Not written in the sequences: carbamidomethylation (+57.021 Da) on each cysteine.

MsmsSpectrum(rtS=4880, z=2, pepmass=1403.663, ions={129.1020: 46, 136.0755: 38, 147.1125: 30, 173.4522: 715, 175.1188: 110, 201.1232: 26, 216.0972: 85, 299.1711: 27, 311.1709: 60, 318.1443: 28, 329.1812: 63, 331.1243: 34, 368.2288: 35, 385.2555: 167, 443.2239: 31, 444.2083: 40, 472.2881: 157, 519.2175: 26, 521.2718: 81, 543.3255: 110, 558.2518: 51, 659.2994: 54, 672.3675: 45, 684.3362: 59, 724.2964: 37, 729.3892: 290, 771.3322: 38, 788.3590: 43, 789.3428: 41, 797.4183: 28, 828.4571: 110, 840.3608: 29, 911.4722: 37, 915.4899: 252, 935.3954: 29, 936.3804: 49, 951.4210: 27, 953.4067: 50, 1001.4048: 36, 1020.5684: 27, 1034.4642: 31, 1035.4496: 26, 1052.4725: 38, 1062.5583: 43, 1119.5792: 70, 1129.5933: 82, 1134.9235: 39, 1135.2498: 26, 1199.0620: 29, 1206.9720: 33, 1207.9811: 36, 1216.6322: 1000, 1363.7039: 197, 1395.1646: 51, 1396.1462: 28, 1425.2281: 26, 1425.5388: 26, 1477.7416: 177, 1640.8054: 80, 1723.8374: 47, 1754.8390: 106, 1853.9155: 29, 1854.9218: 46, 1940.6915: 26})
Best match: NTINDTFM[Oxidation]VNYNFPGFSVGEASPLR
Certainty: 99%
PTMs: oxidation on M8; Formula: C125H184N32O40S; Intensity explained: 68%; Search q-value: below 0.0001; Measured neutral mass: 2805.311 Da; Order not shown by the fragments: N1-T2, F7-M8, P23-L24
Peaks accounted for:
* 136.0755 = imm Y
* 175.1188 = y1
* 216.0972 = b2
* 311.1709 = b3-H2O
* 329.1812 = b3
* 331.1243 = internal-NDT
* 368.2288 = y3-NH3
* 385.2555 = y3
* 443.2239 = b4
* 444.2083 = internal-TIND
* 472.2881 = y4
* 543.3255 = y5
* 558.2518 = b5
* 659.2994 = b6
* 672.3675 = y6
* 729.3892 = y7
* 788.3590 = b7-H2O
* 789.3428 = b7-NH3
* 828.4571 = y8
* 915.4899 = y9
* 935.3954 = b8-H2O
* 936.3804 = b8-NH3
* 953.4067 = b8
* 1034.4642 = b9-H2O
* 1035.4496 = b9-NH3
* 1052.4725 = b9
* 1062.5583 = y10
* 1119.5792 = y11
* 1216.6322 = y12
* 1363.7039 = y13
* 1477.7416 = y14
* 1640.8054 = y15
* 1754.8390 = y16
* 1853.9155 = y17
* 1854.9218 = y17 isotope

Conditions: The study covers Sulfurospirillum multivorans and Sulfurospirillum cavolei NBRC 109482. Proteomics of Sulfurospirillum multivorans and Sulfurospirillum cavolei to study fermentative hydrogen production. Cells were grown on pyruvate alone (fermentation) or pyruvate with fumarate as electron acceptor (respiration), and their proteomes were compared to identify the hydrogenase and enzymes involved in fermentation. The sample: material: cells; extract: crude extract, short SDS gel cleanup. Cleavage enzyme: trypsin. Measured on Orbitrap Fusion (HCD).